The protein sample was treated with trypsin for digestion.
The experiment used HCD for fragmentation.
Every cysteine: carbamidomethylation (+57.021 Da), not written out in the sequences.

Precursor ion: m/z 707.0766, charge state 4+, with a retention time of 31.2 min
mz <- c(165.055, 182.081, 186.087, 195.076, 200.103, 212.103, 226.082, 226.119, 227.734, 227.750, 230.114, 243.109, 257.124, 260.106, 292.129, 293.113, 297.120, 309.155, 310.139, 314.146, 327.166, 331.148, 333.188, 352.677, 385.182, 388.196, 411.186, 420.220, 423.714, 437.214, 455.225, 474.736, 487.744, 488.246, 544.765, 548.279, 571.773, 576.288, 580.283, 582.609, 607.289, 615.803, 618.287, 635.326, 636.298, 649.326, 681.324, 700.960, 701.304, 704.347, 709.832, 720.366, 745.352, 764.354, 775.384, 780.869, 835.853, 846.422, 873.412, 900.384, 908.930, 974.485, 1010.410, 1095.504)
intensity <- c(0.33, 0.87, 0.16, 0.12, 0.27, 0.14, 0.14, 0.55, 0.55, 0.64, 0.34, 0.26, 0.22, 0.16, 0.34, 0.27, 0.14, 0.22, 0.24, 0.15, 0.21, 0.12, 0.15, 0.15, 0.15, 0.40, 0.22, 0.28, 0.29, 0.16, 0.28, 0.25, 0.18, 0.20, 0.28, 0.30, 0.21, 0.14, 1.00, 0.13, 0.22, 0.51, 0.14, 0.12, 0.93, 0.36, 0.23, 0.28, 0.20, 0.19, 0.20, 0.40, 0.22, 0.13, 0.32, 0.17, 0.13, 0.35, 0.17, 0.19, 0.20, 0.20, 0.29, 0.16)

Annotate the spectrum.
{"182.081": "y1", "310.139": "y2", "411.186": "y3", "636.298": "y5", "764.354": "y6", "212.103": "b2", "576.288": "b5", "704.347": "b6", "352.677": "b6^2+", "775.384": "b7", "388.196": "b7^2+", "846.422": "b8", "423.714": "b8^2+", "974.485": "b9", "487.744": "b9^2+", "544.765": "b10^2+", "580.283": "b11^2+", "615.803": "b12^2+", "681.324": "b13^2+", "709.832": "b14^2+", "745.352": "b15^2+", "780.869": "b16^2+", "873.412": "b18^2+", "908.930": "b19^2+", "1095.504": "b22^2+", "292.129": "y2-H2O", "293.113": "y2-NH3", "618.287": "y5-H2O", "195.076": "b2-NH3", "331.148": "b3-H2O", "571.773": "b11-NH3^2+", "607.289": "b12-NH3^2+", "186.087": "NA internal", "200.103": "QA internal", "226.119": "QP internal", "230.114": "QT internal", "243.109": "QN internal", "257.124": "QQ internal", "260.106": "AMG internal", "309.155": "PQT-H2O internal", "314.146": "AQN internal", "327.166": "PQT internal", "385.182": "AAQN internal", "455.225": "QPQT internal", "488.246": "b9^2+ M+1"}

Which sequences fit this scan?
NPHVQQAAQNAAMGAAQGAMNQPQTQY
Reliability: 98%

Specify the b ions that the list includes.
b2, b5, b6, b7, b8, b9, b10, b11, b12, b13, b14, b15, b16, b18, b19 and b22.

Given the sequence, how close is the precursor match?
Calculated m/z: 707.0765; error: +0.1 ppm.

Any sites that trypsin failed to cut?
It has none.